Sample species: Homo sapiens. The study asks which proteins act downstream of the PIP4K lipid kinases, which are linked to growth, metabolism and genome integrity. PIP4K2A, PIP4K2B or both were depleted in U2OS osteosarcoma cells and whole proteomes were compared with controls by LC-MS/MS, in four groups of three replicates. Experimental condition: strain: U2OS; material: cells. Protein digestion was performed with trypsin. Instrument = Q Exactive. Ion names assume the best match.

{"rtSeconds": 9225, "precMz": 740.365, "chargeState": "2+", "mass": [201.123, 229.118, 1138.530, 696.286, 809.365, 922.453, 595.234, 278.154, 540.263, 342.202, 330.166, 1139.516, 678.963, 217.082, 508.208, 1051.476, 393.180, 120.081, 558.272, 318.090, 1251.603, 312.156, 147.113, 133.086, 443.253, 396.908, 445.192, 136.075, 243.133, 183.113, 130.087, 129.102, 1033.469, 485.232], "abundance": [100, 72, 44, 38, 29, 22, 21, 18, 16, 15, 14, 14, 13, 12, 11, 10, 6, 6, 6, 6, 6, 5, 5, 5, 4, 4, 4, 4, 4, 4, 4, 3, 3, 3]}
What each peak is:
y1 +K	147.11
y2 +M	278.15
y3 +D	393.18
y4 +D	508.21
y5 +S	595.23
y6 +T	696.29
y7 +L	809.37
y8 +L	922.45
y10 +SE	1138.53
y11 +I	1251.60
b2 +DI	229.12
b3 +I	342.20
b5 +SE	558.27
y1-18	129.10
y1-17	130.09
y9-18	1033.47
b5-18	540.26
a2	201.12
int SE	217.08
int EL	243.13
int ISE-18	312.16
int SDD	318.09
int ISE	330.17
int IISE	443.25
Best hit: DIISELLTSDDMK
Probability correct: 99%
Modified residues: none
Elemental formula: C62H106N14O25S
Monoisotopic mass: 1478.7174 Da
Matched intensity: 88%
Protein match: FAST kinase domain-containing protein 2, mitochondrial (FASTKD2, Q9NYY8)
Residues: 523-535
Organism: Homo sapiens
Neutral mass: 1478.715 Da